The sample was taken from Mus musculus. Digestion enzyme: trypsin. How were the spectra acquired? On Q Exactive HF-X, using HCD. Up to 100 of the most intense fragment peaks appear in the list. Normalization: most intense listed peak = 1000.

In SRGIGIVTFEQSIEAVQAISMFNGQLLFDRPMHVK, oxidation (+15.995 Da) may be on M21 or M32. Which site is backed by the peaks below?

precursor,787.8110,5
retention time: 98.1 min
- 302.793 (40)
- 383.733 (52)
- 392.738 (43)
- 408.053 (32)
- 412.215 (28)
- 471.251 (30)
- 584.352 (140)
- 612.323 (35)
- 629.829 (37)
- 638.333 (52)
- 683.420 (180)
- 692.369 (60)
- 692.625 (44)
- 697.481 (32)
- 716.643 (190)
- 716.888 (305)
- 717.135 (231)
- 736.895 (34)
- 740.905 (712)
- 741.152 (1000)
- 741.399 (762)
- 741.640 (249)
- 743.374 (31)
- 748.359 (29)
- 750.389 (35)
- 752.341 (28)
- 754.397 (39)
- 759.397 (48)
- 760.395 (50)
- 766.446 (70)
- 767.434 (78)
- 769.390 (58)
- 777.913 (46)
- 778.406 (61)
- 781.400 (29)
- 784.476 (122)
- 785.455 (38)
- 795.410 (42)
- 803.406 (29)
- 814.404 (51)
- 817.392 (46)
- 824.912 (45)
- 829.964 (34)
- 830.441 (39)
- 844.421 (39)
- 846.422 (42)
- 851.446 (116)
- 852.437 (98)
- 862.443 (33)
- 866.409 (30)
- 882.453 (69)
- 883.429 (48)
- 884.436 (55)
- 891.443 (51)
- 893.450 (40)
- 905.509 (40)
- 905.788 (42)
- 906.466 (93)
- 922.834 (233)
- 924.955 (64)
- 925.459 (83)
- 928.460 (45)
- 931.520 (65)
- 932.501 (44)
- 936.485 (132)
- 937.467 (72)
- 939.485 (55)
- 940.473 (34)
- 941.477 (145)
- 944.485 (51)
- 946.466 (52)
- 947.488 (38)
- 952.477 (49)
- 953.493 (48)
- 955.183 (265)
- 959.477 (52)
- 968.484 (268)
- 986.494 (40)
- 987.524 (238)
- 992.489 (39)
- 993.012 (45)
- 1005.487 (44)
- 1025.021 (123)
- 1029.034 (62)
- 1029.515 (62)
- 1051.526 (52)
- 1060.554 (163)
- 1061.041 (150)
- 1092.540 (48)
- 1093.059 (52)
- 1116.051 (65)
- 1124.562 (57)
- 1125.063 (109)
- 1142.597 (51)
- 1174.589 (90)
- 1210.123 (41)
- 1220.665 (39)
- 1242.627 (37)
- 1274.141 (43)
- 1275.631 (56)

site: M21 | peptide: SRGIGIVTFEQSIEAVQAISM[Oxidation]FNGQLLFDRPMHVK. When tested against y(14)^2 at 851.446, y(7) at 882.453 and y(8) at 1029.515, the placement at M21 holds and the placement at M32 does not.

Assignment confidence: high
What each peak is: 767.434 y(6), 882.453 y(7) +D, 1029.515 y(8) +F, 1142.597 y(9) +L, 692.369 y(11)^2 +QL, 777.913 y(13)^2 +NG, 851.446 y(14)^2 +F, 924.955 y(15)^2 +M[Oxidation], 968.484 y(16)^2 +S, 1025.021 y(17)^2 +I, 1060.554 y(18)^2 +A, 1124.562 y(19)^2 +Q, 1274.141 y(22)^2 +EAV, 1174.589 y(31)^3, 584.352 b(6), 683.420 b(7) +V, 784.476 b(8) +T, 392.738 b(8)^2, 931.520 b(9) +F, 638.333 b(12)^2 +EQS, 759.397 b(14)^2 +IE, 769.390 y(13)-17^2, 936.485 y(16)-64^2, 959.477 y(16)-18^2, 1051.526 y(18)-18^2, 1116.051 y(19)-17^2, 766.446 b(8)-18, 383.733 b(8)-18^2, 629.829 b(12)-17^2, 750.389 b(14)-18^2, 925.459 y(15)^2 isotope, 1125.063 y(19)^2 isotope